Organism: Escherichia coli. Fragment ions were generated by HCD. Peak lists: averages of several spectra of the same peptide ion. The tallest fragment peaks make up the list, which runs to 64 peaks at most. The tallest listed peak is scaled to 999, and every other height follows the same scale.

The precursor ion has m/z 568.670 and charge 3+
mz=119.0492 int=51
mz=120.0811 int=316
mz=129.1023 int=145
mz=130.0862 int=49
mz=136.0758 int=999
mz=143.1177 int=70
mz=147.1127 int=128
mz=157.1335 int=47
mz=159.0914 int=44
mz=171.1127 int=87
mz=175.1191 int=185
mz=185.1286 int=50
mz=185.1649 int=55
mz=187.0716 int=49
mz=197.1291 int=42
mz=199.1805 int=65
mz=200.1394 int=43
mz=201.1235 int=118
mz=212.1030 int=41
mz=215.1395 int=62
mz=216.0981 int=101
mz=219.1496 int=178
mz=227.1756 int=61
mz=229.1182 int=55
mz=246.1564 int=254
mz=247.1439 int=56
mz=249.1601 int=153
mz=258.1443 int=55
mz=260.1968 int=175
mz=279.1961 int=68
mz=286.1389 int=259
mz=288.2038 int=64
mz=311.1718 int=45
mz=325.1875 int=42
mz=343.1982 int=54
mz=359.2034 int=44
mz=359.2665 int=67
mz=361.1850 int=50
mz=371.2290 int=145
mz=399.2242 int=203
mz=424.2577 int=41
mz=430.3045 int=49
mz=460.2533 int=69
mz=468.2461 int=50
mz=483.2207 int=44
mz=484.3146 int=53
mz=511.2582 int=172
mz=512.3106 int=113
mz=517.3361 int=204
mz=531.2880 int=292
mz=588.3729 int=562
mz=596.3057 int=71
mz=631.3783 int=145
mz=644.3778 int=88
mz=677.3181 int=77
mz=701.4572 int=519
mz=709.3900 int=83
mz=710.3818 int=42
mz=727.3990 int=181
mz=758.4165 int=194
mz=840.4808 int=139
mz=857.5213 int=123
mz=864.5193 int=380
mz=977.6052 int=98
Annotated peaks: y1 +K = 147.1127, y2 +L = 260.1968, y3 +V = 359.2665, y4 +A = 430.3045, y5 +S = 517.3361, y6 +A = 588.3729, y7 +L = 701.4572, y8 +Y = 864.5193, y9 +L = 977.6052, b2 +LG = 171.1127, b3 +D = 286.1389, b4 +I = 399.2242, b5 +L = 512.3106, b7 +SQ = 727.3990, b8 +L = 840.4808, y1-H2O = 129.1023, y1-NH3 = 130.0862, b7-H2O = 709.3900, a2 = 143.1177, a3 = 258.1443, a4 = 371.2290, a5 = 484.3146, int LA-CO = 157.1335, int LA = 185.1286, int IL-CO = 199.1805, int LS = 201.1235, int SQ = 216.0981, int IL = 227.1756, int DI = 229.1182, int LASA = 343.1982, imm(Y) = 136.0758, b7-H2O isotope = 710.3818
Peptide: LGDILSQLYLASAVLK [confident, 99%]
Chemical formula: C79H134N18O23
Intensity explained: 63%
Backbone bonds with an ion: 13 of 15
Protein: Acyl-coenzyme A dehydrogenase (fadE, Q47146)
Position in protein: 611-626
Taxon: Escherichia coli
Stretches of unproven order: L1-G2, S6-Q7